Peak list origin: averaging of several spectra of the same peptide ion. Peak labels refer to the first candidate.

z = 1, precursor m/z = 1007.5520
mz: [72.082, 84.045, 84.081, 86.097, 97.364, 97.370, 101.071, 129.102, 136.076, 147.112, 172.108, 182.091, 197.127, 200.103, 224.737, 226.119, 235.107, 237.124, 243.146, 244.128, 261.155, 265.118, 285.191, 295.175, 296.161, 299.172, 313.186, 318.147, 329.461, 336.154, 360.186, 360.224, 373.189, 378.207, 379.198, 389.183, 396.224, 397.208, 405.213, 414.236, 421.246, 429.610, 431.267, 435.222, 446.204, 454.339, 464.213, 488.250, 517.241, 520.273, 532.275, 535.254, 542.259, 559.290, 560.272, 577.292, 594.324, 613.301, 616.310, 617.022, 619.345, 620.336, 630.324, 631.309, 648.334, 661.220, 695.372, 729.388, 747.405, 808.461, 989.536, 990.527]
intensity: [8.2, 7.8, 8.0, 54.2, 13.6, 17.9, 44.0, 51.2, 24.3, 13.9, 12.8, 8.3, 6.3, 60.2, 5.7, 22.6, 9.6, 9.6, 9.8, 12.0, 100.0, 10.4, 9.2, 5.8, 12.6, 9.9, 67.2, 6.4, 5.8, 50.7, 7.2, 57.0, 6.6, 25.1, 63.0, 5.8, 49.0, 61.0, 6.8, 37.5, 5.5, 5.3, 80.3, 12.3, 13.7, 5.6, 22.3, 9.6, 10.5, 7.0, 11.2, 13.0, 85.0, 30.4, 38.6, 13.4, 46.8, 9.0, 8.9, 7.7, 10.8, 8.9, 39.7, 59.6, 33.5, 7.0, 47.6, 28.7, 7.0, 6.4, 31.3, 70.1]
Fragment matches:
  147.11 y1 +K
  261.16 y2 +N
  360.22 y3 +V
  431.27 y4 +A
  594.32 y5 +Y
  695.37 y6 +T
  808.46 y7 +L
  200.10 b2 +QA
  313.19 b3 +L
  414.24 b4 +T
  577.29 b5 +Y
  648.33 b6 +A
  747.41 b7 +V
  129.10 y1-H2O
  243.15 y2-H2O
  396.22 b4-H2O
  397.21 b4-NH3
  559.29 b5-H2O
  560.27 b5-NH3
  630.32 b6-H2O
  631.31 b6-NH3
  729.39 b7-H2O
  101.07 a1
  172.11 a2
  285.19 a3
  620.34 a6
  989.54 precursor-H2O
  990.53 precursor-NH3
  235.11 internal-YA
  237.12 internal-TY-CO
  265.12 internal-TY
  318.15 internal-TYA-H2O
  336.15 internal-TYA
  360.19 internal-LTY-H2O
  378.21 internal-LTY
  435.22 internal-TYAV
  72.08 immonium V
  84.05 immonium Q-NH3
  84.08 immonium K-NH3
  86.10 immonium L/I
  136.08 immonium Y
Likeliest peptide: QALTYAVNK
Reliability: confident
Alternative assignments: none found
PTMs: none; Molecular formula: C45H74N12O14; Theoretical neutral mass: 1006.5447 Da; Intensity explained: 76%; Backbone bonds with an ion: 7 of 8; From protein: Dipeptide-binding protein (dppA, P23847); Location: 311-319; Stretches of unproven order: Q1-A2

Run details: Taxon: Escherichia coli. Fragmented by HCD.